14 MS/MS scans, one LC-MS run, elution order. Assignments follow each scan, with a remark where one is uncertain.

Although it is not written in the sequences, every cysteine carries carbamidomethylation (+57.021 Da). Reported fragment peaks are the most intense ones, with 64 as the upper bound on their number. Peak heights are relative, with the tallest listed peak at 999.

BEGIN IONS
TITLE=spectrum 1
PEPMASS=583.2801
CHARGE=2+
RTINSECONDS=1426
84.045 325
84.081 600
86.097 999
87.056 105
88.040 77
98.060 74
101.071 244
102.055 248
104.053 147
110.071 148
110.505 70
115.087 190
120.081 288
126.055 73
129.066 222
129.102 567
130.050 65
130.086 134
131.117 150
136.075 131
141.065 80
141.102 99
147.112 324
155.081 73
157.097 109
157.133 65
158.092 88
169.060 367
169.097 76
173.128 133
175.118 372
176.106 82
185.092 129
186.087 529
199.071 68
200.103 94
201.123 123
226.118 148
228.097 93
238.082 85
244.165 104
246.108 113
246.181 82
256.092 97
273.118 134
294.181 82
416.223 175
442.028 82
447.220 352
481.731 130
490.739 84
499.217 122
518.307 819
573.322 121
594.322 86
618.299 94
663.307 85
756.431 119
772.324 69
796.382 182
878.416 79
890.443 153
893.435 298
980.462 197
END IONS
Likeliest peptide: GQSPSDTAQFK
P(correct): 99%
Monoisotopic mass: 1164.5411 Da; Precursor error: +3.9 ppm
Interpreted peaks:
84.081	immonium K-NH3
129.102	y1-H2O
186.087	b2
169.060	b2-NH3
447.220	y8 2+
84.045	immonium Q-NH3
147.112	y1
893.435	y8
120.081	immonium F
101.071	immonium Q
980.462	y9
796.382	y7
130.086	y1-NH3
273.118	b3
481.731	y9-H2O 2+
256.092	b3-NH3
158.092	a2
594.322	y5
490.739	y9 2+
294.181	y2
88.040	immonium D

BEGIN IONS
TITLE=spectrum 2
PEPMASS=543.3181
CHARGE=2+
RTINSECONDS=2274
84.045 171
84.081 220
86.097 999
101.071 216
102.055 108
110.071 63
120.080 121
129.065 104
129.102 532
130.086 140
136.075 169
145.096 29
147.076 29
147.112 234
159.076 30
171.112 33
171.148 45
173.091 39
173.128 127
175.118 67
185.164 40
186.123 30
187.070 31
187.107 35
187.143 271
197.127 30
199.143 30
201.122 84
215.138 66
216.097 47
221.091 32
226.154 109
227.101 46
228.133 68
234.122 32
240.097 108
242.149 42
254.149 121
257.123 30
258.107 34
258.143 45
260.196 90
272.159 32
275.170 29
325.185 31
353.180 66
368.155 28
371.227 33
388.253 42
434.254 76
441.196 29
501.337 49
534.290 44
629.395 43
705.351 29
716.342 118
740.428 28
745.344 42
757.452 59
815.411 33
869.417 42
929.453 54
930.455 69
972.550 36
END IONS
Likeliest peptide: LSQQQLQIK
P(correct): 99%
Monoisotopic mass: 1084.6241 Da; Precursor error: -2.2 ppm
Interpreted peaks:
86.097	immonium L/I
129.102	y1-H2O
147.112	y1
84.081	immonium K-NH3
101.071	immonium Q
84.045	immonium Q-NH3
130.086	y1-NH3
173.128	a2
260.196	y2
201.122	b2
757.452	y6
501.337	y4
629.395	y5
388.253	y3
972.550	y8
371.227	y3-NH3
740.428	y6-NH3

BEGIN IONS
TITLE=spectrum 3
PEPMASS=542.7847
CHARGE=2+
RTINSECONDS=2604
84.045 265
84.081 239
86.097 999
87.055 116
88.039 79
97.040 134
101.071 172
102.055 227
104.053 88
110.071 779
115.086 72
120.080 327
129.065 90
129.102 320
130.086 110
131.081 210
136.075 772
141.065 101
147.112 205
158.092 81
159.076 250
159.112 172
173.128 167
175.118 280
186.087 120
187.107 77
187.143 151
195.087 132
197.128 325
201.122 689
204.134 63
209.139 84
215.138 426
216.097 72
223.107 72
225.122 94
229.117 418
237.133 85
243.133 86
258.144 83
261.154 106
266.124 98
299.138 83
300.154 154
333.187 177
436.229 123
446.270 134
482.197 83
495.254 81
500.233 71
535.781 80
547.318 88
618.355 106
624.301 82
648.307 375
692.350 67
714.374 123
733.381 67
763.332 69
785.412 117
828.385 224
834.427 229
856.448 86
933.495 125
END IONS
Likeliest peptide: DLAAGPDAINK
P(correct): 99%
Monoisotopic mass: 1083.5560 Da; Precursor error: -1.1 ppm
Interpreted peaks:
86.097	immonium L/I
201.122	a2
229.117	b2
129.102	y1-H2O
84.081	immonium K-NH3
147.112	y1
300.154	b3
714.374	y7
785.412	y8
87.055	immonium N
130.086	y1-NH3
261.154	y2
856.448	y9
88.039	a1
Looks chimeric with: SAVGFEYQGK/2 at m/z 543.27, with b2 159.076, y2 204.134, b3 258.144, y4 495.254, y5 624.301, y7 828.385

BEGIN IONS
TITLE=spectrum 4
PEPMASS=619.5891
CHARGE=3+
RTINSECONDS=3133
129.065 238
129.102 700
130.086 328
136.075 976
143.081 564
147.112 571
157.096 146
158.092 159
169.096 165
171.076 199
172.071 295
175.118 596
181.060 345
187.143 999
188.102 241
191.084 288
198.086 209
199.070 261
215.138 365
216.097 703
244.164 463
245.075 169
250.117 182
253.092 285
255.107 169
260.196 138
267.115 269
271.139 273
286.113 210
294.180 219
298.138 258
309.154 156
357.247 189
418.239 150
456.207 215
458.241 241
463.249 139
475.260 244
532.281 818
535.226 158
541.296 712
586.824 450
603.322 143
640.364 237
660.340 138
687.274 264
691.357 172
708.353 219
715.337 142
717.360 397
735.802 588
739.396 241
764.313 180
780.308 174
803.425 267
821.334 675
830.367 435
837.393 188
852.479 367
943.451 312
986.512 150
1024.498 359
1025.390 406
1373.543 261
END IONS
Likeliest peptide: SQGGGPPGGHGGMGGMGGMDR
P(correct): 90%
Monoisotopic mass: 1855.7512 Da; Precursor error: -3.1 ppm
Interpreted peaks:
216.097	b2
821.334	y19 2+
175.118	y1
735.802	y16 2+
1025.390	y11
687.274	y15 2+
1373.543	y15
199.070	b2-NH3
188.102	a2
198.086	b2-H2O
764.313	y17 2+
780.308	y8
255.107	b3-H2O
158.092	y1-NH3
535.226	y5
309.154	internal GGPP
Looks chimeric with: GNNVLYISTQK/2 at m/z 618.83, with y1 147.112, b2 172.071, b3 286.113, y4 463.249, y6 739.396, y7 852.479

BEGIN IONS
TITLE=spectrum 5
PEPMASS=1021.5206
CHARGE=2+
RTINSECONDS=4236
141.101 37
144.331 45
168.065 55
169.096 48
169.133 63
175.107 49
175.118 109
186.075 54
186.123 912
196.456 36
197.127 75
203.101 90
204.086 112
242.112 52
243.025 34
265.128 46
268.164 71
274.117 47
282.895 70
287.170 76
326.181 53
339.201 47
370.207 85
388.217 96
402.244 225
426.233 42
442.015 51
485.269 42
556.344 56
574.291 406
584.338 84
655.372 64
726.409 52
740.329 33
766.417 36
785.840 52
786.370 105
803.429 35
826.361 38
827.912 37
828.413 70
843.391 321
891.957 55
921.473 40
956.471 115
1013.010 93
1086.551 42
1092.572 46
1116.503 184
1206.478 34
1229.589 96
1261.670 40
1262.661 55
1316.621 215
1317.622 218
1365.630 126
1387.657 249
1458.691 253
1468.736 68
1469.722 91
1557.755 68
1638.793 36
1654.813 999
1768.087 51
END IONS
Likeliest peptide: TTGKPVAASLCIGPDGDLNR
P(correct): 99%
Monoisotopic mass: 2041.0262 Da; Precursor error: +0.2 ppm
Interpreted peaks:
1654.813	y16
186.123	internal GK
574.291	y5
843.391	y8
1458.691	y14
1387.657	y13
402.244	y3
1317.622	y12 isotope
1316.621	y12
1116.503	y10
956.471	y9
175.118	y1
786.370	y7
1229.589	y11
388.217	b4
1013.010	prec-NH3 2+
203.101	b2
370.207	b4-H2O
584.338	b6
287.170	internal TGK
197.127	internal PV
268.164	internal PVA
828.413	y16 2+ isotope
1468.736	b15
1557.755	y15
655.372	b7
169.133	internal PV-CO
556.344	a6
891.957	y17 2+
726.409	b8
242.112	b3-H2O
175.107	a2
339.201	internal PVAA
426.233	internal PVAAS
485.269	b5
1086.551	b11
826.361	y8-NH3
827.912	y16 2+

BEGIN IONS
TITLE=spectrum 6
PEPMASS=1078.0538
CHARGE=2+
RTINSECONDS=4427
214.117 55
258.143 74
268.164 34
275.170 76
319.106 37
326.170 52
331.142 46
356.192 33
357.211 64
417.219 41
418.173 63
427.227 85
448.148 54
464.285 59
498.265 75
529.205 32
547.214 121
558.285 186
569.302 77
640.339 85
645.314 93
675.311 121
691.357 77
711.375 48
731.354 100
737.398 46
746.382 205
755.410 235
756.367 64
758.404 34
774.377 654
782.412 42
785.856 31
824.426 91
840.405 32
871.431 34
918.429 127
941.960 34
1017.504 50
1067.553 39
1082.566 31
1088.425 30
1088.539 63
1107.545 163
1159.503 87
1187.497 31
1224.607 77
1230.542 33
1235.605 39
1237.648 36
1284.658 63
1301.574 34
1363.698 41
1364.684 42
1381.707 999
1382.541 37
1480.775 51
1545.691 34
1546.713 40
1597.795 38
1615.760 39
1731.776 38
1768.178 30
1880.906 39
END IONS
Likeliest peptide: KVESCAVPPVAVCLSPADQK
P(correct): 90%
Monoisotopic mass: 2154.0813 Da; Precursor error: +5.4 ppm
Interpreted peaks:
1381.707	y13
774.377	b7
746.382	a7
558.285	y5
918.429	y8
675.311	b6
645.314	y6
691.357	y13 2+
275.170	y2
258.143	y2-NH3
756.367	b7-H2O
357.211	b3
418.173	internal SCAV
1284.658	y12
1088.539	y10
464.285	internal PPVAV
448.148	internal ESCA
1480.775	y14
1017.504	y9
331.142	internal CAV
1364.684	y13-NH3
1363.698	y13-H2O
1067.553	b10
1880.906	b18
1597.795	b15
319.106	internal SCA
1237.648	b12
871.431	b8
268.164	internal AVP
758.404	y7

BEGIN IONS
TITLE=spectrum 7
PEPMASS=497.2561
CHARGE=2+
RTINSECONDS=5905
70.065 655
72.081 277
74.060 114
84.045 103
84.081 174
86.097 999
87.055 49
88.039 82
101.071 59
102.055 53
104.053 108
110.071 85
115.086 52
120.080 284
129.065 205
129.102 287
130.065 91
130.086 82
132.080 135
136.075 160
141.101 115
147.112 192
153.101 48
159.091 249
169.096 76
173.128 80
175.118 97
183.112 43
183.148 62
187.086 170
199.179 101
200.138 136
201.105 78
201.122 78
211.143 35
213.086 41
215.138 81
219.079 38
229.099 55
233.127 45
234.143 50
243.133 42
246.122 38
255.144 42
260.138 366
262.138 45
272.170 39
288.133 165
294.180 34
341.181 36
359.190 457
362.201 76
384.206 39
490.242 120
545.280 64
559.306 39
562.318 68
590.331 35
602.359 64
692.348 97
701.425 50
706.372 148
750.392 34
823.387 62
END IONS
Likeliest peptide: TWFSIPDK
P(correct): 99%
Monoisotopic mass: 992.4967 Da; Precursor error: +0.9 ppm
Interpreted peaks:
86.097	immonium L/I
70.065	immonium P
359.190	y3
260.138	a2
129.102	y1-H2O
120.080	immonium F
159.091	immonium W
147.112	y1
84.081	immonium K-NH3
288.133	b2
706.372	y6
74.060	a1
88.039	immonium D
130.086	y1-NH3
173.128	internal SI-CO
201.122	internal SI
183.148	internal IP-CO
262.138	y2
183.112	internal SI-H2O
213.086	internal PD
559.306	y5
341.181	y3-H2O
211.143	internal IP

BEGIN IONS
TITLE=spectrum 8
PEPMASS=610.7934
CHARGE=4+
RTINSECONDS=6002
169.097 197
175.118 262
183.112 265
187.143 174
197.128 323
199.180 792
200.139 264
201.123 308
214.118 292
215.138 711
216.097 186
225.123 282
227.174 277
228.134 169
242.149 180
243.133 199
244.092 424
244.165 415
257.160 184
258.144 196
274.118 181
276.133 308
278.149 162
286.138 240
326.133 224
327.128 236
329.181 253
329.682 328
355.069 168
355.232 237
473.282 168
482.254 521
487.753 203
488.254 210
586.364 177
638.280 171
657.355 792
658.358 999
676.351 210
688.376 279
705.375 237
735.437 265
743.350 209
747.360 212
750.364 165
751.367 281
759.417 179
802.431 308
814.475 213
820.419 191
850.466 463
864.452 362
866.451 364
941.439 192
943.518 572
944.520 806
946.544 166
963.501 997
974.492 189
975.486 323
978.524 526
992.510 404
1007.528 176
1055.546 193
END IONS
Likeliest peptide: VNEAYQHLFHM[Oxidation]LGHSQQEQK
P(correct): 60%
Other contenders: anything else, probability 40%
Interpreted peaks:
214.118	b2
326.133	b3-NH3
747.360	y6
743.350	y12 2+
258.144	y2-NH3
941.439	y8
257.160	y2-H2O
Looks chimeric with: FQEDLLNIAR/2 at m/z 609.83, with y1 175.118, b2 276.133, y4 473.282, y5 586.364, y7 814.475, y8 943.518

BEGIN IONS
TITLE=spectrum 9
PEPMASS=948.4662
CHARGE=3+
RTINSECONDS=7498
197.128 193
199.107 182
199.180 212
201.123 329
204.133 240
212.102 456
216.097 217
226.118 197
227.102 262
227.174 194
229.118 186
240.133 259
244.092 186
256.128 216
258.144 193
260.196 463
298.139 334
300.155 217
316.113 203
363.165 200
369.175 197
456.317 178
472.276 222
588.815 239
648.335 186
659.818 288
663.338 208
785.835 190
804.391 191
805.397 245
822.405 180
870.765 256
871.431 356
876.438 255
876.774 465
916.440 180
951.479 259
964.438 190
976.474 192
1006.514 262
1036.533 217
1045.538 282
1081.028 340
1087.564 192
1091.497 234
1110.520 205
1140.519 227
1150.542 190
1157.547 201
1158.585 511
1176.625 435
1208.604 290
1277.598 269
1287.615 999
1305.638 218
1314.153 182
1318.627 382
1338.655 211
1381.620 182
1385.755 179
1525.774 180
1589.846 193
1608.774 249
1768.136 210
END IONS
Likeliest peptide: TDPNTNEGILMLEKPVDFENNPDIK
P(correct): 90%
Monoisotopic mass: 2842.3695 Da; Precursor error: +2.6 ppm
Interpreted peaks:
1287.615	y11
876.774	y23 3+ isotope
260.196	y2
1208.604	y21 2+
951.479	y16 2+
876.438	y23 3+
1091.497	y9
472.276	y4
1305.638	y23-NH3 2+
1036.533	y18 2+
976.474	y8
1314.153	y23 2+

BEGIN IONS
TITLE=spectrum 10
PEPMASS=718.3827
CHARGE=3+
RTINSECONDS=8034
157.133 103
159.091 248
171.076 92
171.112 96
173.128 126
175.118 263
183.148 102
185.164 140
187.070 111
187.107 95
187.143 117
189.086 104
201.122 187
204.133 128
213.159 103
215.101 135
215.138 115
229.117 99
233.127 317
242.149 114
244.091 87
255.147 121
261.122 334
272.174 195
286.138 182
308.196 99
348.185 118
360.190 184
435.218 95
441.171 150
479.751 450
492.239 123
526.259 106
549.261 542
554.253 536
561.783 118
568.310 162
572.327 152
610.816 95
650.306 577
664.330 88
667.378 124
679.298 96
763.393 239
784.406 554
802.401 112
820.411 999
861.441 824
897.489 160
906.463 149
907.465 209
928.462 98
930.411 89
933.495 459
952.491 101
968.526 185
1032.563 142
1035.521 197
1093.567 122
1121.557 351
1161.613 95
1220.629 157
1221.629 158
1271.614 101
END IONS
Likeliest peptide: DTSHLPPLPYVIGLTGGSGSGK
P(correct): 99%
Monoisotopic mass: 2152.1164 Da; Precursor error: +4.6 ppm
Interpreted peaks:
820.411	y10
861.441	b8
650.306	y8
549.261	y7
554.253	b5
933.495	y11
479.751	b9 2+
1121.557	b10
261.122	internal PY
233.127	internal PY-CO
763.393	y9
360.190	internal PYV
568.310	internal PPLPY
1221.629	b11 isotope
1220.629	b11
441.171	b4
1032.563	y12
185.164	internal VI-CO
204.133	y2
667.378	internal PPLPYV
492.239	y6
1093.567	a10
348.185	y4
187.143	internal LT-CO
215.138	internal LT
802.401	y10-H2O
526.259	a5
189.086	a2
213.159	internal VI
308.196	internal LPP
171.112	internal IG
610.816	b11 2+
187.107	y2-NH3
435.218	y5

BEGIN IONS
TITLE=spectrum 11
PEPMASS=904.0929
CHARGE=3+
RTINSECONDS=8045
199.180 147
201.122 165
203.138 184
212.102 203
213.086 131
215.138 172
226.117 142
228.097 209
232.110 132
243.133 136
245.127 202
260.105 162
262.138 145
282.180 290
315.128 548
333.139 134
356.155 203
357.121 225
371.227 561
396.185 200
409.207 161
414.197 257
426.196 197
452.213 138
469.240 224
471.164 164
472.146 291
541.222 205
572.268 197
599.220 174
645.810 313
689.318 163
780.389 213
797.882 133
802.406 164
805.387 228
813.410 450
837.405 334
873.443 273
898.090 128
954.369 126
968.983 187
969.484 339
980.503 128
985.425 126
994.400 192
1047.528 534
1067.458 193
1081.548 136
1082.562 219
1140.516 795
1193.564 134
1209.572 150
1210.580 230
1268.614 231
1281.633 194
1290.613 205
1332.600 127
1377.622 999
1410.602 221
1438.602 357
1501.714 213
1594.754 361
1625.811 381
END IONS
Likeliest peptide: QMNDQPSGNLPFLKPDDIQYFDK
P(correct): 90%
Monoisotopic mass: 2709.2745 Da; Precursor error: -6.5 ppm
Interpreted peaks:
1140.516	y9
1047.528	y18 2+
813.410	y6
1625.811	y13
472.146	b4-NH3
1268.614	y10
357.121	b3-NH3
469.240	internal PSGNL
356.155	internal PSGN
572.268	y4
1067.458	b10-H2O
599.220	b5-H2O
471.164	b4-H2O
260.105	b2
409.207	y3
262.138	y2
232.110	a2
898.090	prec-H2O 3+
954.369	b9-H2O

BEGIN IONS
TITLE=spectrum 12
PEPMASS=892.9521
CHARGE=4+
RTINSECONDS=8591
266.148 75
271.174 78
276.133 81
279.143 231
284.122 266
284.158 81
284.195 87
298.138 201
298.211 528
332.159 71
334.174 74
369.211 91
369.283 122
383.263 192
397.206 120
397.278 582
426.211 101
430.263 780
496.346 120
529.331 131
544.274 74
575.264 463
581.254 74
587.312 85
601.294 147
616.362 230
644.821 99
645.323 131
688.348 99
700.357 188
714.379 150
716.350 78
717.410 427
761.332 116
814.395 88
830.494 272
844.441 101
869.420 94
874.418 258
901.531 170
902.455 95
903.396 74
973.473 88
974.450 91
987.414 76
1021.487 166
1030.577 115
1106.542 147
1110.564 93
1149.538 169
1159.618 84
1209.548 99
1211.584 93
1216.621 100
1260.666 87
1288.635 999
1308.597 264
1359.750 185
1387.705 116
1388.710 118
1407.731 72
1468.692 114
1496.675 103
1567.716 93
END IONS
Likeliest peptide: AAGVSSNIGGPLQDSNPAEPADIFTEEAITSVPSVK
P(correct): 90%
Monoisotopic mass: 3567.7581 Da; Precursor error: +5.9 ppm
Interpreted peaks:
430.263	y4
717.410	y7
830.494	y8
284.122	internal PAD
616.362	y6
298.138	internal PAE
700.357	b8
901.531	y9
645.323	internal PADIFT
529.331	y5
397.206	internal PADI
1030.577	y10
1468.692	b16
814.395	b10
1260.666	y12
1159.618	y11
284.158	internal SVP
266.148	internal SVP-H2O
581.254	internal PAEPAD
544.274	internal PADIF
1407.731	y13
Looks chimeric with: FRCPEALFQPSFLGMESCGIHETTYNSIM[Oxidation]K/4 at m/z 892.41, with b6 761.332, b7 874.418, b8 1021.487, b9 1149.538

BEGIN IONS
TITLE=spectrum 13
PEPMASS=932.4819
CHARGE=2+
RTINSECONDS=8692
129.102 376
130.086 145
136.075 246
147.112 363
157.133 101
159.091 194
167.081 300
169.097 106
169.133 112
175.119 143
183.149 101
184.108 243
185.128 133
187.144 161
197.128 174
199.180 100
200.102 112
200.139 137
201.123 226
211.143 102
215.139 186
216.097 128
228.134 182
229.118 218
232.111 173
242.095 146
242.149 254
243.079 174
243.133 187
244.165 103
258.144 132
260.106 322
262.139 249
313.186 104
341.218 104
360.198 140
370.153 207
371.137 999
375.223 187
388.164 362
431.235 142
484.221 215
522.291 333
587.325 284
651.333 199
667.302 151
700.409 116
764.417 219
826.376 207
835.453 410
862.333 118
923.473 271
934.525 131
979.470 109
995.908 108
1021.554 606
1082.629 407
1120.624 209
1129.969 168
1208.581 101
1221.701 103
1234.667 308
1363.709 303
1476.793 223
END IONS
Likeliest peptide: QMQLENVSVALEFLDK
P(correct): 99%
Monoisotopic mass: 1862.9448 Da; Precursor error: +2.4 ppm
Interpreted peaks:
371.137	b3-NH3
1021.554	y9
835.453	y7
129.102	y1-H2O
147.112	y1
388.164	b3
522.291	y4
260.106	b2
1234.667	y11
1363.709	y12
923.473	prec-H2O 2+
242.149	internal QL
262.139	y2
201.123	internal LD-CO
1476.793	y13
764.417	y6
229.118	internal LD
484.221	b4-NH3
1120.624	y10
370.153	b3-H2O
826.376	b7-NH3
651.333	y5
243.133	internal LE
375.223	y3
215.139	internal LE-CO
243.079	b2-NH3
232.111	a2
242.095	b2-H2O
130.086	y1-NH3
185.128	internal AL
258.144	internal SVA
934.525	y8
157.133	internal AL-CO

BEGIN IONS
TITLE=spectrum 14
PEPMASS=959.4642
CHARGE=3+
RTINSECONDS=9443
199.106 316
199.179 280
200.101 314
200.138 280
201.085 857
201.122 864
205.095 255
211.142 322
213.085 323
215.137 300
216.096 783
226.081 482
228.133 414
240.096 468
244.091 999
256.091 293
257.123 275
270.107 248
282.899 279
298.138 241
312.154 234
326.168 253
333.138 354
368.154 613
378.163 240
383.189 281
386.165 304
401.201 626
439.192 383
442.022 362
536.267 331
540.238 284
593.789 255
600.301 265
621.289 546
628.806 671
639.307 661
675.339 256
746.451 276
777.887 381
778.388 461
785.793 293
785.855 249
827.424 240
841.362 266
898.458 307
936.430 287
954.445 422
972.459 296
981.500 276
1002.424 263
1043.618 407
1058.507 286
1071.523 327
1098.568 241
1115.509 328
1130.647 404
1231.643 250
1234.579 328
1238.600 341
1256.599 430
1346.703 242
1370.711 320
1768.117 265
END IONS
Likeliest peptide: EGAQATVDSLVNALNAAGFSQIADSLNEA
P(correct): 60%
Other contenders: anything else, probability 40%
Interpreted peaks:
201.085	y2-H2O
639.307	b7-H2O
368.154	b4-H2O
240.096	b3-H2O
1256.599	b13
954.445	b10-H2O
439.192	b5-H2O
333.138	y3
1238.600	b13-H2O
1071.523	b11
200.101	internal AAG
386.165	b4
972.459	b10
540.238	b6-H2O
257.123	internal GAQ
841.362	b9-H2O

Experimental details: The sample was obtained from Sparus aurata. Sample details: material: skin mucus; treatment: hypoxia. Digestion: trypsin. Instrument | Q Exactive.